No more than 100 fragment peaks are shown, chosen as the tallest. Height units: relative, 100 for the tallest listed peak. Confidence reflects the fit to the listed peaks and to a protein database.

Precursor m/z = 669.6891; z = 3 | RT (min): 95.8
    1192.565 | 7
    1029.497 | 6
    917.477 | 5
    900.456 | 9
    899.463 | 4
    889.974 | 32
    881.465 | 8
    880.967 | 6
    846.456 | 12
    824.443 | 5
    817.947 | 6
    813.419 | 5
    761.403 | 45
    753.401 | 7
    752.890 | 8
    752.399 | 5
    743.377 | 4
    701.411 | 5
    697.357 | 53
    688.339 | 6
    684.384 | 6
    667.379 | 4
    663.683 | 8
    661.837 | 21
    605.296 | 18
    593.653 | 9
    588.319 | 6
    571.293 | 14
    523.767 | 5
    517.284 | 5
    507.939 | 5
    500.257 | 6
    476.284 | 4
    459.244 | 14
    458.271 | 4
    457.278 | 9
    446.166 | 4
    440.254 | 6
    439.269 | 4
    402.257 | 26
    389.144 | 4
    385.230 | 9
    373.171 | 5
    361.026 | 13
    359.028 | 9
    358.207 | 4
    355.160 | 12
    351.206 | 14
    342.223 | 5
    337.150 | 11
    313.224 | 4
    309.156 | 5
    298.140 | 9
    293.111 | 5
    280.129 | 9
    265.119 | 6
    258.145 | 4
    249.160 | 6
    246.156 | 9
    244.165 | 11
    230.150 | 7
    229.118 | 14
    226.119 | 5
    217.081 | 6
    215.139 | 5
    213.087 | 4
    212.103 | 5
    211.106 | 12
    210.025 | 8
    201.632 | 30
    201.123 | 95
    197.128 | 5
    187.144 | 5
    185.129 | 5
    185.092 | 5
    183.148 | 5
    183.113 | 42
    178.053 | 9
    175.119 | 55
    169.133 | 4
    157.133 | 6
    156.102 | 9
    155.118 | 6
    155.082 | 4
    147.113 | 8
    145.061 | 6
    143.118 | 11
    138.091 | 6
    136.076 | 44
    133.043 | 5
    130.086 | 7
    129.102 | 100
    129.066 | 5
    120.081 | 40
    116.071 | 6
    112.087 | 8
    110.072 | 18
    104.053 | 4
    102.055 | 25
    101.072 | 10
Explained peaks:
175.119 → y1
402.257 → y3
201.632 → y3^2+
517.284 → y4
588.319 → y5
701.411 → y6
351.206 → y6^2+
917.477 → y8
459.244 → y8^2+
523.767 → y9^2+
605.296 → y10^2+
661.837 → y11^2+
697.357 → y12^2+
761.403 → y13^2+
817.947 → y14^2+
846.456 → y15^2+
889.974 → y16^2+
593.653 → y16^3+
229.118 → b2
373.171 → b4
385.230 → y3-17
500.257 → y4-17
571.293 → y5-17
684.384 → y6-17
813.419 → y7-17
899.463 → y8-18
900.456 → y8-17
1029.497 → y9-17
1192.565 → y10-17
752.399 → y13-18^2+
752.890 → y13-17^2+
880.967 → y16-18^2+
881.465 → y16-17^2+
211.106 → b2-18
298.140 → b3-18
355.160 → b4-18
667.379 → b7-18
102.055 → a1
201.123 → a2
663.683 → prec-18^3+
145.061 → internal SG
157.133 → internal AL-28
185.129 → internal AL
217.081 → internal ES
258.145 → internal SGI
265.119 → internal YE-28
293.111 → internal YE
313.224 → internal IKA
476.284 → internal KALY
112.087 → immonium R-17
136.076 → immonium Y
Best hit: EVSGIKALYESELADARR
Match confidence: 99%
Mods: none
Elemental formula: C86H143N25O30
Calculated mass: 2006.0433 Da
Share of listed intensity explained: 60%
Backbone bonds with an ion: 14 of 17
Protein: Lamin-B2 (LMNB2, Q03252)
Location: 88-105

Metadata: The sample derives from Homo sapiens. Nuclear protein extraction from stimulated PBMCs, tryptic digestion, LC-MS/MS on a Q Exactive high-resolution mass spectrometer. Recorded for this sample: material: peripheral blood mononuclear cells; treatment: inflammatory stimulation; extract: nuclear proteins; method: Q Exactive LC-MS/MS. Proteolytic enzyme: trypsin. The spectra were recorded with HCD fragmentation.